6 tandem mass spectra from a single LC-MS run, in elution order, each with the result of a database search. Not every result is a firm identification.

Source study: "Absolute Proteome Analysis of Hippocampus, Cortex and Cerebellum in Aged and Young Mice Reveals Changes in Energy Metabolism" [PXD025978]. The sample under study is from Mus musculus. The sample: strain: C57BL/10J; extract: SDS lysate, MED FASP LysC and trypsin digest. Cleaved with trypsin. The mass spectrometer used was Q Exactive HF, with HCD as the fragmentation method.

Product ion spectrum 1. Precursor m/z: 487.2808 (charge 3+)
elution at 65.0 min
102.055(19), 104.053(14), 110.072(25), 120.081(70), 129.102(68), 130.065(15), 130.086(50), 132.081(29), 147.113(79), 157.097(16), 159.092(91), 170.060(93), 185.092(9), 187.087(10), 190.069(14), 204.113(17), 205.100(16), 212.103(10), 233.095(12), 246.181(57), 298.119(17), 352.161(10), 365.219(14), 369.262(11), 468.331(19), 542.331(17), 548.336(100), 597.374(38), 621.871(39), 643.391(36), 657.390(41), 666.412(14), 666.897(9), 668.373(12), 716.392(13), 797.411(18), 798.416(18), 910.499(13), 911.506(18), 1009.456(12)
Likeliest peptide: RIVVEFSSPNIAK
Assignment confidence: 99%
Precursor error: +0.8 ppm | Bond coverage: 6 of 12 | Neutral mass: 1458.821 Da
Marked peaks: 102.055 [Imm-E]; 120.081 [Imm-F]; 129.102 [y1-H2O]; 130.086 [y1-NH3]; 147.113 [y1]; 369.262 [b3]; 468.331 [b4]; 542.331 [y5]; 597.374 [b5]; 716.392 [y7]

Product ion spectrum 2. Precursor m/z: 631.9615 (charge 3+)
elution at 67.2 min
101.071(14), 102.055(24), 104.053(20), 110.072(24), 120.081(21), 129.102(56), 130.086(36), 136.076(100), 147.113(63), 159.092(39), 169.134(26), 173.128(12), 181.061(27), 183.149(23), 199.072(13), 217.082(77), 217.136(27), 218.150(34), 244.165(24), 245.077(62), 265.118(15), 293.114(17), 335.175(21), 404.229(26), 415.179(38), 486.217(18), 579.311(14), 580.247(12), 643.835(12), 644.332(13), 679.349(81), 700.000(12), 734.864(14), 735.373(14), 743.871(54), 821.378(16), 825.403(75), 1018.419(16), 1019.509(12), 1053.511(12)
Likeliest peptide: DEYEAEINRDNPLGMK
Assignment confidence: 90%
Precursor error: +2.8 ppm | Bond coverage: 7 of 15 | Neutral mass: 1892.863 Da
Marked peaks: 102.055 [Imm-E]; 104.053 [Imm-M]; 129.102 [y1-H2O]; 130.086 [y1-NH3]; 136.076 [Imm-Y]; 147.113 [y1]; 217.082 [a2]; 245.077 [b2]; 265.118 [int(EY-CO)]; 293.114 [int(EY)]; 335.175 [y3]; 579.311 [y10²⁺]; 643.835 [y11²⁺]; 644.332 [y11²⁺+i]; 679.349 [y12²⁺]; 734.864 [y13-H2O²⁺]; 743.871 [y13²⁺]; 825.403 [y14²⁺]

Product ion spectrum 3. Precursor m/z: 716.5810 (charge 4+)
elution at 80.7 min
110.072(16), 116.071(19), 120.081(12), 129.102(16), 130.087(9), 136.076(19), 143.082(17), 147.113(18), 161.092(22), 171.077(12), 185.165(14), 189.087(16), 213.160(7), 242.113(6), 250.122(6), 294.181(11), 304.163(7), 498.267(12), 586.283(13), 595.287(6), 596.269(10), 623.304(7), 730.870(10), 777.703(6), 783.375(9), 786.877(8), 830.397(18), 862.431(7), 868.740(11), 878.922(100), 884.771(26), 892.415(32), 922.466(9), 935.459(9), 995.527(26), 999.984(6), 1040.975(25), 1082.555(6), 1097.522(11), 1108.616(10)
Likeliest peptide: STAGDTHLGGEDFDNRMVSHLAEEFK
Assignment confidence: 90%
Precursor error: +2.4 ppm | Bond coverage: 9 of 25 | Neutral mass: 2862.295 Da
Marked peaks: 110.072 [Imm-H]; 120.081 [Imm-F]; 129.102 [y1-H2O]; 130.087 [y1-NH3]; 147.113 [y1]; 161.092 [a2]; 171.077 [b2-H2O]; 189.087 [b2]; 242.113 [b3-H2O]; 294.181 [y2]; 623.304 [y5]; 730.870 [y12²⁺]; 777.703 [y20³⁺]; 868.740 [y23³⁺]; 892.415 [y24³⁺]; 1040.975 [y18²⁺]; 1097.522 [y19²⁺]

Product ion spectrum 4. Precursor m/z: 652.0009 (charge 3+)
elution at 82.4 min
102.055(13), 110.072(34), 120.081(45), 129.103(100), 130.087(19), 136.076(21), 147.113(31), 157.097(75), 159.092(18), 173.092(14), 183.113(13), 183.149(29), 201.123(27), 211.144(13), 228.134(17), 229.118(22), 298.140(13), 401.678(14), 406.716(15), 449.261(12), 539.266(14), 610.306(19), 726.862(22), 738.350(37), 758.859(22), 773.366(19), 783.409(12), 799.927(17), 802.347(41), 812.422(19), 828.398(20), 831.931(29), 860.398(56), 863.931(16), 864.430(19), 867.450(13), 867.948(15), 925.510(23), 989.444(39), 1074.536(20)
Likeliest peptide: GVAPLWMRQIPYTM[Oxidation]M[Oxidation]K
Assignment confidence: 90%
Precursor error: +6.9 ppm | Bond coverage: 5 of 15 | Neutral mass: 1952.981 Da
Marked peaks: 129.103 [a2]; 130.087 [y1-NH3]; 136.076 [Imm-Y]; 147.113 [y1]; 157.097 [b2]; 159.092 [Imm-W]; 228.134 [b3]; 401.678 [y6²⁺]; 726.862 [y11-CH4SO²⁺]; 738.350 [y6-CH4SO]; 758.859 [y11²⁺]; 802.347 [y6]; 812.422 [int(PLWMRQ)]; 831.931 [y13-CH4SO²⁺]; 863.931 [y13²⁺]; 864.430 [y13²⁺+i]

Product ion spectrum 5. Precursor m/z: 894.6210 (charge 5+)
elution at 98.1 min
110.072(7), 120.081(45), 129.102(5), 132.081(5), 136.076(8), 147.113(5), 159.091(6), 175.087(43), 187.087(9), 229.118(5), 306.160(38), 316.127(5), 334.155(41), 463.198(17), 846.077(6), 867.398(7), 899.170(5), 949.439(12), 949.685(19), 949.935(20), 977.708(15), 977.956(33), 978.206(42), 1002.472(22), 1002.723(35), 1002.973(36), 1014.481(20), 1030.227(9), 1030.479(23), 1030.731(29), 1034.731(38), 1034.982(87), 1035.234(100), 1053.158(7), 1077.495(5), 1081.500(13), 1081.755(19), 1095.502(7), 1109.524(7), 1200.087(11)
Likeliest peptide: FWEVISDEHGIDPTGSYHGDSDLQLERINVYYNEATGNK
Assignment confidence: 60%
Neutral mass: 4468.069 Da
Marked peaks: 110.072 [Imm-H]; 120.081 [Imm-F]; 129.102 [y1-H2O]; 136.076 [Imm-Y]; 147.113 [y1]; 159.091 [Imm-W]; 306.160 [a2]; 334.155 [b2]; 463.198 [b3]; 846.077 [y22³⁺]; 1014.481 [y27³⁺]; 1109.524 [y30³⁺]; 1200.087 [y21²⁺]

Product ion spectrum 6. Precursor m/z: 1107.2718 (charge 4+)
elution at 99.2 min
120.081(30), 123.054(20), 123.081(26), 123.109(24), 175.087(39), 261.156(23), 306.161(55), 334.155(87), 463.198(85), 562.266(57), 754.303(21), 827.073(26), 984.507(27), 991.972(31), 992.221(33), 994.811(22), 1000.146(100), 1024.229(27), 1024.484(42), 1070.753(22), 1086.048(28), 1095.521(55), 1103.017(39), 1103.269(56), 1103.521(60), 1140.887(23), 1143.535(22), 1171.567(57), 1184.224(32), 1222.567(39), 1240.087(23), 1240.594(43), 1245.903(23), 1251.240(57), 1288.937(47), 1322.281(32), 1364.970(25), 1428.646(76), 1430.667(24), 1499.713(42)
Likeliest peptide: FWEVISDEHGIDPTGTYHGDSDLQLERINVYYNEATGGK
Assignment confidence: 90%
Precursor error: +2.7 ppm | Bond coverage: 11 of 38 | Neutral mass: 4425.058 Da
Marked peaks: 120.081 [Imm-F]; 261.156 [y3]; 306.161 [a2]; 334.155 [b2]; 463.198 [b3]; 562.266 [b4]; 827.073 [y22³⁺]; 984.507 [y17²⁺]; 1000.146 [y27³⁺]; 1103.017 [p-NH3⁴⁺]; 1103.269 [p-NH3⁴⁺+i]; 1103.521 [p-NH3⁴⁺+2i]; 1140.887 [y31³⁺]; 1171.567 [y21²⁺]; 1240.087 [y22²⁺]; 1240.594 [y22²⁺+i]; 1251.240 [y34³⁺]; 1288.937 [b33³⁺]; 1364.970 [y37³⁺]; 1428.646 [b12]; 1499.713 [y27²⁺]